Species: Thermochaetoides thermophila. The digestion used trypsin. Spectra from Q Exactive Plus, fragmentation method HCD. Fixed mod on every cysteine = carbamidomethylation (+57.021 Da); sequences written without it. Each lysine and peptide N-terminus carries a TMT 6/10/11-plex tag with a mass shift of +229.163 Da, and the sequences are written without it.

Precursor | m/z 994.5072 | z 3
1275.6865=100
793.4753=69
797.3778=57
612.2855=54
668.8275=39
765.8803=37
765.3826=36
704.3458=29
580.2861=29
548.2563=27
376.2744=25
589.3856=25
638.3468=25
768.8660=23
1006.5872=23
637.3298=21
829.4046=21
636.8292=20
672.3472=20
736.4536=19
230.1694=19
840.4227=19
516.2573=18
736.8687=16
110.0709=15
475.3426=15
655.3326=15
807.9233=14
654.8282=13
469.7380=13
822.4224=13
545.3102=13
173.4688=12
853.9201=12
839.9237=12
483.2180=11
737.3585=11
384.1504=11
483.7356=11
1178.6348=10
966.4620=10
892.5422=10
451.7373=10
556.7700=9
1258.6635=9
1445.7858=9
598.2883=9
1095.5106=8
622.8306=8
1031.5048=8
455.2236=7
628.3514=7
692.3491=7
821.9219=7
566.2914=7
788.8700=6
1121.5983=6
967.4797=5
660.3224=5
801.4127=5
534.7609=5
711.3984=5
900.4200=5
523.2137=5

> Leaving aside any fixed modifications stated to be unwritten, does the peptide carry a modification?
Yes. The peptide carries the following: oxidation on M4.

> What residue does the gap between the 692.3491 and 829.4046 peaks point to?
Gap 137.0555: histidine (H), residue mass 137.0589.

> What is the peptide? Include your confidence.
SVEM(+15.99)HHEQLAEGLPGDNVGFNVK
Reliability: firm

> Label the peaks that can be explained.
110.0709 Imm-H, 230.1694 intact tag, 376.2744 y1, 384.1504 internal PGDN, 475.3426 y2, 483.2180 internal PGDNV, 483.7356 b6^2, 545.3102 b3, 548.2563 b7^2, 589.3856 y3, 612.2855 b8^2, 628.3514 b4-CH4SO, 638.3468 y10^2, 668.8275 b9^2, 692.3491 b4, 704.3458 b10^2, 736.4536 y4, 768.8660 b11^2, 788.8700 b12-NH3^2, 793.4753 y5, 797.3778 b12^2, 801.4127 a5, 829.4046 b5, 853.9201 b13^2, 892.5422 y6, 966.4620 b6, 1006.5872 y7, 1031.5048 b7-CH4SO, 1095.5106 b7, 1178.6348 y9, 1258.6635 y10-NH3, 1275.6865 y10, 1445.7858 y12

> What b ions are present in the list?
b3, b4, b5, b6, b7, b8, b9, b10, b11, b12 and b13.

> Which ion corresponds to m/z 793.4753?
Peak m/z 793.4753 -> y5: the last 5 residues (GFNVK), charge 1+.